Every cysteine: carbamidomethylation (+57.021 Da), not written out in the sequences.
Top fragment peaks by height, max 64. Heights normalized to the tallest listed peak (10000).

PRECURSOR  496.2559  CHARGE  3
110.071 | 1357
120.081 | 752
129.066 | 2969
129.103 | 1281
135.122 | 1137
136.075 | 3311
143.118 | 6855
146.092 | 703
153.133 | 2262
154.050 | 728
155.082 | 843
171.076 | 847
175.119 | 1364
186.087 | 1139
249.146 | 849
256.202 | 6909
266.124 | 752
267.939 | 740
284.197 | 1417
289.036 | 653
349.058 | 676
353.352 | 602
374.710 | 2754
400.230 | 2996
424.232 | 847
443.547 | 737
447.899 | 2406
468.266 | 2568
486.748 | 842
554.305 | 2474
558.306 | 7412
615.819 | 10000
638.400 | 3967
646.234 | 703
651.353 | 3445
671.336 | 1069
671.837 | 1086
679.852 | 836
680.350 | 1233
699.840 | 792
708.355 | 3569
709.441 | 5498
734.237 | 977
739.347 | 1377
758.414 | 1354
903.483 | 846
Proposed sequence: AGQDGRPGPPGPPGAR
Confidence in the match: 99%
Other contenders: none in contention
Modifications: none
Molecular formula: C62H99N23O20
Explained intensity: 47%
Cleavages seen: 10 of 15
Protein match: Collagen alpha-1(I) chain (COL1A1, P02452)
Protein's organism: Homo sapiens
Measured neutral mass: 1485.746 Da
Order not fixed by the main ion series: G5-G8, P13-A15
Fragment matches:
b2	129.066
internal PG	155.082
y1	175.119
internal GQ	186.087
y5++	249.146
y8++	374.710
y4	400.230
y6	554.305
y12++	558.306
y13++	615.819
y7	651.353
y14-NH3++	671.336
y14-NH3++ 13C	671.837
y14++	679.852
y14++ 13C	680.350
y15-NH3++	699.840
y15++	708.355
b8	739.347

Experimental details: The biological material was derived from Homo sapiens. Steady-state SILAC comparison of autophagy-deficient (Atg5 knockout) and wild-type primary human fibroblasts. Heavy-labeled wild-type cells with vector were mixed 1:1 with unlabeled Atg5-/- cells from quiescent cultures, then fractionated and analyzed by LC-MS/MS. Sample details: run type: fraction series; material: primary fibroblasts, quiescent; genotype: mixed 1:1: Atg5 knockout and wild type with vector; method: SILAC 13C6 Arg/Lys heavy (wild type) vs light (Atg5-/-), high-pH fractionation, Q Exactive; silac mix: heavy wild type plus vector, light Atg5-/-; fraction: fraction 4. Fragmentation was carried out by HCD.